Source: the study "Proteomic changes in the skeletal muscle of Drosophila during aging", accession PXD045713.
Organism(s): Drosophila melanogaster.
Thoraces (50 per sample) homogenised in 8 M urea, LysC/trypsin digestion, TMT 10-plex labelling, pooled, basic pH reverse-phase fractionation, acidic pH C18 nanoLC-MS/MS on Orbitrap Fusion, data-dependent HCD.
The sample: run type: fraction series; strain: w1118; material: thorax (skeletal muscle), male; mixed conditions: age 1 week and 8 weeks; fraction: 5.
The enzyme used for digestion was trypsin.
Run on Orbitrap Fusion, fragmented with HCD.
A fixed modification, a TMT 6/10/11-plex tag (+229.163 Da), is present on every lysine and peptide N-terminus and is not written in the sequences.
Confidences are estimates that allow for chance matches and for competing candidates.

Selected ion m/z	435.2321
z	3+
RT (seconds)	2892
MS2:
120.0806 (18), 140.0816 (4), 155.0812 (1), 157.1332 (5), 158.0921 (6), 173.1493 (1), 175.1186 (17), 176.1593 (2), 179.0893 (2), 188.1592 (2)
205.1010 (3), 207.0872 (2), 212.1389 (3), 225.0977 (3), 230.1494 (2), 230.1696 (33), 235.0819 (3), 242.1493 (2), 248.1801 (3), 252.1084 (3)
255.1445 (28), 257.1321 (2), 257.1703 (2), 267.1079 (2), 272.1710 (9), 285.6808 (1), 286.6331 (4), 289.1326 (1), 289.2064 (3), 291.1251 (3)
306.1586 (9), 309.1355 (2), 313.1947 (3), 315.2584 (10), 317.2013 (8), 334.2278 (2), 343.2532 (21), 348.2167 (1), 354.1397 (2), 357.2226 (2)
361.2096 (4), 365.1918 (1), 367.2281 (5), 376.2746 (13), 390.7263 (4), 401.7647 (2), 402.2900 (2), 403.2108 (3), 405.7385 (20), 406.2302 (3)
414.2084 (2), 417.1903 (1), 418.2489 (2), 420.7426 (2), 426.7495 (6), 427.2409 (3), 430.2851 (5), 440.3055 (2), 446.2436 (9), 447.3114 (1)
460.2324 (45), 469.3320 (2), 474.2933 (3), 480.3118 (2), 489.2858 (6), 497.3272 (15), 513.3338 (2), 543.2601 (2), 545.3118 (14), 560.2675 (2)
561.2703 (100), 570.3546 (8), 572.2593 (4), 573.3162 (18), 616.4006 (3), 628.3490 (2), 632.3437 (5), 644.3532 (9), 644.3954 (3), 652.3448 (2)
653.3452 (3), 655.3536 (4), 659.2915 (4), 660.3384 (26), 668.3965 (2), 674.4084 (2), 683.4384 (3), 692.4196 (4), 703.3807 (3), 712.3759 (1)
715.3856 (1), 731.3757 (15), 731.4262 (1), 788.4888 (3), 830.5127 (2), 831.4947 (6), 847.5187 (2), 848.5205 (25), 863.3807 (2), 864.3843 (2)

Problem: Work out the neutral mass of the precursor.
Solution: Using (m/z − 1.00728) × 3, the mass is 1302.674 Da.

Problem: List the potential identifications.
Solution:
1. SEDVAIGMPR, near certain, 99%

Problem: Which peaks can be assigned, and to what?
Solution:
  158.0921 y1-NH3
  175.1186 y1
  230.1696 whole tag
  242.1493 int. AIG
  255.1445 y2-NH3
  272.1710 y2
  289.2064 a1
  317.2013 b1
  403.2108 y3
  418.2489 a2
  446.2436 b2
  460.2324 y4
  543.2601 b3-H2O
  561.2703 b3
  573.3162 y5
  632.3437 a4
  644.3532 y6
  652.3448 p++
  660.3384 b4
  703.3807 a5
  731.3757 b5

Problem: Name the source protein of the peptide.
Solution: Integrin alpha-PS2 (if, P12080), residues 293 to 302.

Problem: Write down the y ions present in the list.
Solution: y1, y2, y3, y4, y5 and y6.

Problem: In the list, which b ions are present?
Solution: b1, b2, b3, b4 and b5.

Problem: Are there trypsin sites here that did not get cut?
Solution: No missed cleavages.